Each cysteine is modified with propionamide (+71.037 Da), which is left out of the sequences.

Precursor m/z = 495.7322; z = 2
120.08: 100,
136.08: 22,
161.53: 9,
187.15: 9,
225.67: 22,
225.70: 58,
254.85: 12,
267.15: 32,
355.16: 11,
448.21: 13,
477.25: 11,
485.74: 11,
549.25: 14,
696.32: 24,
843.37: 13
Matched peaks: 120.08 [imm. F], 267.15 [a2], 448.21 [y4], 549.25 [y5], 696.32 [y6], 843.37 [y7]
Shortlist:
1. FFFTN(+0.98)GEK | 95%
Mods: deamidation on N5
Molecular formula: C48H63N9O14
Share of listed intensity explained: 54%
Backbone bonds with an ion: 4 of 7
Order taken from the database: N5-K8

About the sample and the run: Digested with trypsin. Spectra were acquired by HCD fragmentation; the instrument was Orbitrap Exploris 240.